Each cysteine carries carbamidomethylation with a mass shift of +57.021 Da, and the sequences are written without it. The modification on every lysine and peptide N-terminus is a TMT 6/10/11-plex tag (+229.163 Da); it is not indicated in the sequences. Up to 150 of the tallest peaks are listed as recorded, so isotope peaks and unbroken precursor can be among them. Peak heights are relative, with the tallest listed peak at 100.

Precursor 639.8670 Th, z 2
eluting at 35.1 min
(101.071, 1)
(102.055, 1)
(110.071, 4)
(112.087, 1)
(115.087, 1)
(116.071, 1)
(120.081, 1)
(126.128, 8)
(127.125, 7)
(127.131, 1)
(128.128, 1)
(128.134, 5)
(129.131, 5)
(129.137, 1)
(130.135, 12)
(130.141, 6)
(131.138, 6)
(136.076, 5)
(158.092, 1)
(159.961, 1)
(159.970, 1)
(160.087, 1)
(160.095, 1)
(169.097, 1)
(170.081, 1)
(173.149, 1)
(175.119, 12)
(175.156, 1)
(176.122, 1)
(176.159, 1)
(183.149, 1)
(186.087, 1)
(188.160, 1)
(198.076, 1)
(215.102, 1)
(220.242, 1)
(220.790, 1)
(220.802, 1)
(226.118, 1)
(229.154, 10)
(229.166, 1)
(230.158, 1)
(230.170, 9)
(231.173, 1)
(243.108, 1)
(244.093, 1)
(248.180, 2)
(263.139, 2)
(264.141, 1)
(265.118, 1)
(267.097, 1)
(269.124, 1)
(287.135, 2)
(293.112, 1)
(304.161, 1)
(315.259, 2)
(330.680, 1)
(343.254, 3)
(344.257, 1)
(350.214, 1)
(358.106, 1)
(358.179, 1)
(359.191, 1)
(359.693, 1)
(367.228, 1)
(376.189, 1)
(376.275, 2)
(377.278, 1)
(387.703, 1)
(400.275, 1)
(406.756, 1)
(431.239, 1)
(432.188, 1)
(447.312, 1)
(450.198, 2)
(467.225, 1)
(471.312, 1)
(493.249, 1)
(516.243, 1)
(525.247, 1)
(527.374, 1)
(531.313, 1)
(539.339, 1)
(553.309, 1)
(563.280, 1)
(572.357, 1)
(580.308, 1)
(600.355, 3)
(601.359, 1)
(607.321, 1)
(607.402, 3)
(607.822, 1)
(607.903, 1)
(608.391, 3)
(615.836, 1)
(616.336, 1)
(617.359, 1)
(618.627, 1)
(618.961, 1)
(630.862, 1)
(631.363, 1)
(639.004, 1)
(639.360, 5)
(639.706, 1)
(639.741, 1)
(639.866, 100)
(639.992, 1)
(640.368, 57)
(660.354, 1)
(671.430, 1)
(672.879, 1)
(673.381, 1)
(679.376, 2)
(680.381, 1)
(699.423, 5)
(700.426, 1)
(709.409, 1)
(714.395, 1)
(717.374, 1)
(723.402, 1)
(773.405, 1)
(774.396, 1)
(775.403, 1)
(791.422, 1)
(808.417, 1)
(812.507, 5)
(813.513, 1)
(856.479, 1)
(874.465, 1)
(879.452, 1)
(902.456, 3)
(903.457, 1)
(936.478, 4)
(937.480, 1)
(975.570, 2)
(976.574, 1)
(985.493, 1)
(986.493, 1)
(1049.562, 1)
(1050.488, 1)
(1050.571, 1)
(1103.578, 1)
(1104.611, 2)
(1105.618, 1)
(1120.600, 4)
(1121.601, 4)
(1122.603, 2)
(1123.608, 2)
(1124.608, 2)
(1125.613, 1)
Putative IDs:
1) LGAEVLYER - 0.99
Calculated mass: 1277.7182 Da; Matched intensity: 74%; Backbone bonds with an ion: 8 of 8; Organism: Oceanidesulfovibrio marinus; Observed mass: 1277.719 Da; Order taken from the database: none
Assignments: 102.055 = imm(E), 112.087 = imm(R-17), 126.128 = reporter ion, 127.125 = reporter ion, 127.131 = reporter ion, 128.128 = reporter ion, 128.134 = reporter ion, 129.131 = reporter ion, 129.137 = reporter ion, 130.135 = reporter ion, 130.141 = reporter ion, 131.138 = reporter ion, 136.076 = imm(Y), 158.092 = y1-17, 175.119 = y1, 176.122 = y1 M+1, 230.170 = tag ion, 231.173 = tag ion M+1, 287.135 = y2-17, 304.161 = y2, 315.259 = a1, 343.254 = b1, 344.257 = b1 M+1, 400.275 = b2, 450.198 = y3-17, 467.225 = y3, 471.312 = b3, 563.280 = y4-17, 572.357 = a4, 580.308 = y4, 600.355 = b4, 601.359 = b4 M+1, 630.862 = parent-18^2+, 631.363 = parent-18^2+ M+1, 639.866 = parent^2+, 640.368 = parent^2+ M+1, 671.430 = a5, 679.376 = y5, 680.381 = y5 M+1, 699.423 = b5, 700.426 = b5 M+1, 808.417 = y6, 812.507 = b6, 813.513 = b6 M+1, 879.452 = y7, 936.478 = y8, 937.480 = y8 M+1, 975.570 = b7, 976.574 = b7 M+1, 1104.611 = b8, 1105.618 = b8 M+1

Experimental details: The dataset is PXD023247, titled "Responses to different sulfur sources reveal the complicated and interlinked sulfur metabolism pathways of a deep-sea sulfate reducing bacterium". Origin (species): Oceanidesulfovibrio marinus. Conditions of this sample: run type: fraction series; strain: CS1; material: cells. The digesting enzyme was trypsin. MS instrument: Q Exactive Plus | fragmentation: HCD.